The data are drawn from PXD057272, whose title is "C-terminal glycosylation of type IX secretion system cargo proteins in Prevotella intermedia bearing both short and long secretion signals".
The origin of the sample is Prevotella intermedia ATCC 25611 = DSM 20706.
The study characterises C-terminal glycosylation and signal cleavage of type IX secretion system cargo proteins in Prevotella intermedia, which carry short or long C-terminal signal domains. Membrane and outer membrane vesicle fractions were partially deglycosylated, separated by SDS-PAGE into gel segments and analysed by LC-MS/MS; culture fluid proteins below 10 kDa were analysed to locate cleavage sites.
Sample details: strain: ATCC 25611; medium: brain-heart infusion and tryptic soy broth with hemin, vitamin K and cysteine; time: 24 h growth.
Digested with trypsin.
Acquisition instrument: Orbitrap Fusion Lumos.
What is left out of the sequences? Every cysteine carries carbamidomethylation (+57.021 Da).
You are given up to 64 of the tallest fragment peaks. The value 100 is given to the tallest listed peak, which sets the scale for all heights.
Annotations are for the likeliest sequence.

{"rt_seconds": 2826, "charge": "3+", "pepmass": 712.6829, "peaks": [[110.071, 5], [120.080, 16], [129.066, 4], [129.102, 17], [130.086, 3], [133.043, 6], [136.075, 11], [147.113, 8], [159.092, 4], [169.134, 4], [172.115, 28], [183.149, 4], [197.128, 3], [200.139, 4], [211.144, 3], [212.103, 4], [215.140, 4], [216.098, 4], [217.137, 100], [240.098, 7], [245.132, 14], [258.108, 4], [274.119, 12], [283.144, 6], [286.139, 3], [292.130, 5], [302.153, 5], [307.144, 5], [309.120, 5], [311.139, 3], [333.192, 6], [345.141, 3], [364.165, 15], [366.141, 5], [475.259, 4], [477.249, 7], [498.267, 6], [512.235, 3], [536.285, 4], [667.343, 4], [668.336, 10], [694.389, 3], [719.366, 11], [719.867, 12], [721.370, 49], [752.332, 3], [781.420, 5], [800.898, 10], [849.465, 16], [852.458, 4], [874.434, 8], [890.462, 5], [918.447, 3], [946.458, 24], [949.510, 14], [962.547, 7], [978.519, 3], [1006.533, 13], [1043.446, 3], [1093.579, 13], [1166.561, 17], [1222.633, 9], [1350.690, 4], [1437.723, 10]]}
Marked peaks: {"147.113": "y1", "307.144": "y2", "364.165": "y3", "477.249": "y4", "721.370": "y6", "849.465": "y7", "962.547": "y8", "1093.579": "y9", "1222.633": "y10", "1350.690": "y11", "1437.723": "y12", "719.366": "y12++", "800.898": "y13++", "874.434": "y14++", "946.458": "y16++", "245.132": "b2", "302.153": "b3", "1043.446": "b9", "129.102": "y1-H2O", "130.086": "y1-NH3", "217.137": "a2", "216.098": "internal-SQ", "240.098": "internal-QE-H2O", "258.108": "internal-QE", "274.119": "internal-GSF-H2O", "283.144": "internal-FY-CO", "292.130": "internal-GSF", "311.139": "internal-FY", "345.141": "internal-SQE", "120.080": "immonium F", "133.043": "immonium C(cam)", "136.075": "immonium Y", "719.867": "y12++ isotope"}
Shortlist:
  MIGSFYSQEMLKPFIGCK - 99%
PTMs: only the fixed ones; Calculated monoisotopic mass: 2135.0254 Da; Precursor error: +0.7 ppm; Share of listed intensity explained: 69%; Observed mass: 2135.027 Da
Likely interfering peptide: DGLLHISEIDWK [z=2] - b3 286.139, y2 333.192, b5 536.285, y7 890.462, b9 978.519